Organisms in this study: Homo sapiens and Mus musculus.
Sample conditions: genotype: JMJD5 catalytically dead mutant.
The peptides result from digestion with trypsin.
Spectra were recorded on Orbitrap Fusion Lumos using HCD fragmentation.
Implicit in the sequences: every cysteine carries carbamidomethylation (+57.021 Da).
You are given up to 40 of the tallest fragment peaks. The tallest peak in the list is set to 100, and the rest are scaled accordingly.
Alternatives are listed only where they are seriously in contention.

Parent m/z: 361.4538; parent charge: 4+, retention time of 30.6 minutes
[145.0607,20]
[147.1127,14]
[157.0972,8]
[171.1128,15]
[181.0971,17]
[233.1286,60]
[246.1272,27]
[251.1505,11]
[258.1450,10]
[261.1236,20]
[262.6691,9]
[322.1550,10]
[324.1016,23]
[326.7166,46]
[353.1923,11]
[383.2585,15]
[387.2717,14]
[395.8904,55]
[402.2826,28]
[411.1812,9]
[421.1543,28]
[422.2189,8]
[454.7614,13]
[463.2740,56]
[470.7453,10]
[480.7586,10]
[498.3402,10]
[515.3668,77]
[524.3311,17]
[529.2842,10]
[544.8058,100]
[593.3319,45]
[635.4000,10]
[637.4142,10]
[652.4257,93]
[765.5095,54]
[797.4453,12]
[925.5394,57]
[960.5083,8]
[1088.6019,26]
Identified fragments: GS internal (145.0607), y1 (147.1127), b2 (171.1128), PY-28 internal (233.1286), LH internal (251.1505), b3 (258.1450), PY internal (261.1236), YC internal (324.1016), y5^2 (326.7166), y6^2 (383.2585), y9^3 (395.8904), y3 (402.2826), CLH internal (411.1812), PYC internal (421.1543), y7-17^2 (454.7614), y7^2 (463.2740), y4-17 (498.3402), y4 (515.3668), y8^2 (544.8058), y9^2 (593.3319), y5-17 (635.4000), y5 (652.4257), y6 (765.5095), y7 (925.5394), y8 (1088.6019)
Likeliest peptide: IGSPYCLHLRVK - confident, 99%
Chemical formula: C65H107N19O16S
Precursor error: -0.2 ppm
Explained intensity: 83%
Precursor neutral mass: 1441.786 Da
Order not shown by the fragments: I1-G2, R10-V11